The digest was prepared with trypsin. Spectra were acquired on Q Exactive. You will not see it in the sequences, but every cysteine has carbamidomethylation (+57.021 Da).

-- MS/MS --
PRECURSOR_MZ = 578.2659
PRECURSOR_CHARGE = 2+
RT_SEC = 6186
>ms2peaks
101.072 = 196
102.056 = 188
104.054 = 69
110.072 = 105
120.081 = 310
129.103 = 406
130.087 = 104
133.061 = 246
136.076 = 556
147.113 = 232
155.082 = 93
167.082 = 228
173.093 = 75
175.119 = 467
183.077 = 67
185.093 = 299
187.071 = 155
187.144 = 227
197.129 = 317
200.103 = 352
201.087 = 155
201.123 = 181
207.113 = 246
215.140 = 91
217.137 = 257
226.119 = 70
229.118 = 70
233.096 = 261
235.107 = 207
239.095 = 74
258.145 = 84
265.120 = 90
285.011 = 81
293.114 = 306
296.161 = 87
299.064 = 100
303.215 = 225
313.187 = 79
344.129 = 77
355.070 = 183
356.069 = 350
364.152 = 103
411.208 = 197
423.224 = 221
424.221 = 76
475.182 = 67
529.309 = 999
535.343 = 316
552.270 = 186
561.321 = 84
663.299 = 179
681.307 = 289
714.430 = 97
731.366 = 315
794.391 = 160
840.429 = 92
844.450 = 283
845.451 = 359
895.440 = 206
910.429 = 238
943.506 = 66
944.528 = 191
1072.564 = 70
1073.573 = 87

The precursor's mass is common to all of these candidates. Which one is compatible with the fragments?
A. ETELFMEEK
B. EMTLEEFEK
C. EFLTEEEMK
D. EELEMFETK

B = EMTLEEFEK. How many b and y ions does each candidate match? 1 for A, 6 for B, 1 for C and 1 for D.

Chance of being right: 0.99
Labelled peaks: {"147.113": "y1", "423.224": "y3", "552.270": "y4", "681.307": "y5", "794.391": "y6", "895.440": "y7", "129.103": "y1-H2O", "130.087": "y1-NH3", "258.145": "y2-H2O", "663.299": "y5-H2O", "344.129": "b3-H2O", "102.056": "a1", "233.096": "a2", "104.054": "imm(M)", "120.081": "imm(F)"}